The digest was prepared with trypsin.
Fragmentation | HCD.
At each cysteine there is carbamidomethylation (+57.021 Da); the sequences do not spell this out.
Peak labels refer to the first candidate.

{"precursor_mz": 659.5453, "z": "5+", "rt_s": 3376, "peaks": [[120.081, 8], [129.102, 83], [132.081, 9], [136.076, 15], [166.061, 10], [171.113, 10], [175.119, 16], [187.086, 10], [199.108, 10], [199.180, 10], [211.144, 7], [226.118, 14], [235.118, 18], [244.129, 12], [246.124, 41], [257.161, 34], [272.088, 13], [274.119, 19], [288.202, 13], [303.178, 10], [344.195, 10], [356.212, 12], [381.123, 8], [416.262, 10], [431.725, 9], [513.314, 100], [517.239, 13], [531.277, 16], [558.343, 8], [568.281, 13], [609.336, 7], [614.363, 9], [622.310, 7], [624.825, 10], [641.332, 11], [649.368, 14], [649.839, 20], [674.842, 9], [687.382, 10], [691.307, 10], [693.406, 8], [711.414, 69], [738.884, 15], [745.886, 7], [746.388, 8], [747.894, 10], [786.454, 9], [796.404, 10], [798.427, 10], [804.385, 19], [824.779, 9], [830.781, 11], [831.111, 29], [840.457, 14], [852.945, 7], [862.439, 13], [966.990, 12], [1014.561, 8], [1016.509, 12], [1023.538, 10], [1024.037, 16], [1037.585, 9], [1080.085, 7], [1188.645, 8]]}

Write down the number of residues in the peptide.
Residues: 28.

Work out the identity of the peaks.
ion	m/z
y4	513.31
y6	711.41
a2	246.12
y4^2	257.16
y21^3 13C	831.11
b2	274.12
b7	804.39
PH internal	235.12
y1	175.12
y17^2 13C	1024.04
y12^2	738.88
imm. Y	136.08
y7	840.46
b10^2	568.28
b4	517.24
y16^2	966.99
y6^2	356.21
KD internal	244.13
y21^3	830.78
PPHILE internal	687.38
b11^2	624.83
b6	691.31
y3	416.26
PT internal	199.11
y2	303.18
y17^2	1023.54
PT-CO internal	171.11
y13^2	796.40
y20^3	798.43
y11^2	674.84
y5	614.36
CGY internal	381.12
y10	1188.65
y6-H2O	693.41
PPHIL internal	558.34
b13^2 13C	746.39
y14^2	852.95
b13^2	745.89
y18^2	1080.09
LP internal	211.14

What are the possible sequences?
SWKDSSLPPHILEVIDKCGYKEPTPIQR
ID confidence: firm, 99%

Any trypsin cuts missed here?
missed=3; after K3, K17 and K21.